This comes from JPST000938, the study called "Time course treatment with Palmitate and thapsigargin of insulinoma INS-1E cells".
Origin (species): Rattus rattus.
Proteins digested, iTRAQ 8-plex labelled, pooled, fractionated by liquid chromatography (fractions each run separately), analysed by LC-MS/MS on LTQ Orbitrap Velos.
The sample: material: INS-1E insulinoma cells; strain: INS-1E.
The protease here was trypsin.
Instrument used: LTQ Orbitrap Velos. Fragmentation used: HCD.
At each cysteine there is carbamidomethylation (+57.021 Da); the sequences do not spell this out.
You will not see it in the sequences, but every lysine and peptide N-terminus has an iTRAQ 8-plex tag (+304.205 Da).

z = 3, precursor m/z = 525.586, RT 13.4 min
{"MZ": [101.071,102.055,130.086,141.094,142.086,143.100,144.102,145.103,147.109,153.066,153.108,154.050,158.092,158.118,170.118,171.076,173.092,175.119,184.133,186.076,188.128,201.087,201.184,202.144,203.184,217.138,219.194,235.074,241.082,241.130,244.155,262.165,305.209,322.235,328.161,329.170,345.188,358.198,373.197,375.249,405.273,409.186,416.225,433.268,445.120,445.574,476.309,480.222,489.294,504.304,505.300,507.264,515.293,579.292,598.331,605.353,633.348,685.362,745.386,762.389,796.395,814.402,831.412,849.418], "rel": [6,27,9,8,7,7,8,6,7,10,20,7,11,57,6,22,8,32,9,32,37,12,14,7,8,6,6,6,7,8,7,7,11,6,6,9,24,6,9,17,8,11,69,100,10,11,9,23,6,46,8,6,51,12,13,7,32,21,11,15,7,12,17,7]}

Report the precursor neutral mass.
Multiplying (m/z − 1.00728) by 3 gives a neutral mass of 1573.736 Da.

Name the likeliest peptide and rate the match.
QAEESM(ox)VASM(ox)R
Estimated probability: 0.99

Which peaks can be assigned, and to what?
175.119,y1
409.186,y3
480.222,y4
579.292,y5
433.268,b1
504.304,b2
633.348,b3
762.389,b4
849.418,b5
158.092,y1-NH3
153.066,y2-NH3^2+
345.188,y3-CH4SO
416.225,y4-CH4SO
515.293,y5-CH4SO
831.412,b5-H2O
405.273,a1
476.309,a2
605.353,a3
101.071,imm(Q)
102.055,imm(E)
305.209,whole tag
505.300,b2 iso1

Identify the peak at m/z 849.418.
Peak at m/z 849.418, assigned b5: the first 5 residues (QAEES), charge 1+.

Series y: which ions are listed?
y1, y3, y4 and y5.

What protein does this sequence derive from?
ADP-ribosylation factor GTPase-activating protein 2 (Arfgap2, Q3MID3, Rattus norvegicus), residues 264 to 274 (shared; other genes: 1).